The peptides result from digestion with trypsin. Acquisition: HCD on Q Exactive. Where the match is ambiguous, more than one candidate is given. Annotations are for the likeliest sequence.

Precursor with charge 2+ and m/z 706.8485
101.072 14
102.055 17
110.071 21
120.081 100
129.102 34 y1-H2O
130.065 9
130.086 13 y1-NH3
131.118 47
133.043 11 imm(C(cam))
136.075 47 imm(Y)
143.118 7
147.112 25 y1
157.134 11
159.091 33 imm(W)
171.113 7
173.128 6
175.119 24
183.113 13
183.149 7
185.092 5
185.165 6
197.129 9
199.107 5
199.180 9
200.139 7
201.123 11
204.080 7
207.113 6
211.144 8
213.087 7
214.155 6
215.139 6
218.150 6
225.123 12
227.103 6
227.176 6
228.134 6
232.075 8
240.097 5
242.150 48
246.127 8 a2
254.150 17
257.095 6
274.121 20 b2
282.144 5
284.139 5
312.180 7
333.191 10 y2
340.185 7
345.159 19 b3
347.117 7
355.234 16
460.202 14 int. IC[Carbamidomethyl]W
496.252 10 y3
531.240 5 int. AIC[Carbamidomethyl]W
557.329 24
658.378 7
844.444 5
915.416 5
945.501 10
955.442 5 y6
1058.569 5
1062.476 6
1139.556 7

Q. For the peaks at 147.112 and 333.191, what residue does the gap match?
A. Between the peaks lies a gap of 186.079, matching tryptophan (W), for which the residue mass is 186.079.

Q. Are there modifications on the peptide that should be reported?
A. Yes, the following: carbamidomethylation on C2 and carbamidomethylation on C5.

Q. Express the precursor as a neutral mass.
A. 1411.682 Da [(m/z − 1.00728) × 2].

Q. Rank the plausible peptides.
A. LC[Carbamidomethyl]AIC[Carbamidomethyl]WLYWK (confidence 99%)
Looks chimeric with: LQLLTWTPLEAK, charge 2, m/z 706.91; its peaks: y2 218.150, b2 242.150, b3 355.234, y5 557.329, y6 658.378, y8 945.501